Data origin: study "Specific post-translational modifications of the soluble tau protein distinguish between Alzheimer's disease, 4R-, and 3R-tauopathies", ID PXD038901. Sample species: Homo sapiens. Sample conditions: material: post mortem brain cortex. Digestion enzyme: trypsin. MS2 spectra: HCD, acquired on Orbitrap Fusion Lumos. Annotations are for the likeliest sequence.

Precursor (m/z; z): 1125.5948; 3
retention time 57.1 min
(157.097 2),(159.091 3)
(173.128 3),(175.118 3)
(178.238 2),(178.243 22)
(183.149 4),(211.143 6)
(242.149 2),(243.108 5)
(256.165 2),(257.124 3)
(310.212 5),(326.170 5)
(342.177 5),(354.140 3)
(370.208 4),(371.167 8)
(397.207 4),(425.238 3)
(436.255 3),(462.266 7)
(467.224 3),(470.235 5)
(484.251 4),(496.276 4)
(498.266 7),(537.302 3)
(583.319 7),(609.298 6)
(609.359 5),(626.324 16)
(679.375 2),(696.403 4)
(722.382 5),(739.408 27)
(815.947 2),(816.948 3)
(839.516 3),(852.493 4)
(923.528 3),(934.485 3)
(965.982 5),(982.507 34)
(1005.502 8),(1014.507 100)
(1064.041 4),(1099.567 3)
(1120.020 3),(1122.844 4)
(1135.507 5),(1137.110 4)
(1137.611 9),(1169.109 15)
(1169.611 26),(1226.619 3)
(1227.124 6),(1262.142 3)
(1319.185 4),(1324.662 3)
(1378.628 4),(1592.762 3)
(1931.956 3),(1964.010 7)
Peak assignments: 175.118 y1 +R, 462.266 y4 +SIS, 1135.507 y9, 1378.628 y11 +KD, 1592.762 y13 +TI, 965.982 y16 2+ +PQL, 1014.507 y17 2+ +P, 1064.041 y18 2+ +V, 1169.109 y20 2+ +PL, 1226.619 y21 2+ +D, 1262.142 y22 2+ +A, 157.097 b1 +(+43.01)-L, 256.165 b2 +V, 370.208 b3 +N, 498.266 b4 +Q, 626.324 b5 +Q, 739.408 b6 +L, 852.493 b7 +L, 923.528 b8 +A, 1964.010 y17-CH4SO, 982.507 y17-CH4SO 2+, 1005.502 y17-H2O 2+, 1137.110 y20-CH4SO 2+, 609.298 b5-NH3, 722.382 b6-NH3, 183.149 PL-CO internal, 211.143 PL internal, 242.149 QL internal, 243.108 NQ internal, 257.124 QQ internal, 310.212 PLV internal, 326.170 DPL internal, 342.177 VNQ internal, 371.167 NQQ internal, 397.207 LADP internal, 425.238 DPLV internal, 436.255 PPQL internal, 470.235 VNQQ internal, 484.251 NQQL internal, 537.302 PPQLT internal, 1137.611 y20-CH4SO 2+ isotope, 1169.611 y20 2+ isotope, 1227.124 y21 2+ isotope
Top candidate: (+43.01)-LVNQQLLADPLVPPQLTIKDFYM(+15.99)TDSISR
Conf.: probable
Formula: C151H244N38O47S
Calculated mass: 3373.7592 Da
Precursor error: +1.0 ppm
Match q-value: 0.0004
From protein: NADH-ubiquinone oxidoreductase 75 kDa subunit, mitochondrial (NDUFS1, P28331)
Protein positions: 674-702
Organism: Homo sapiens
Measured neutral mass: 3373.763 Da
Residues the ladder does not order: P10-L11, P14-L16, T17-I18, K19-D20, F21-D25, S26-S28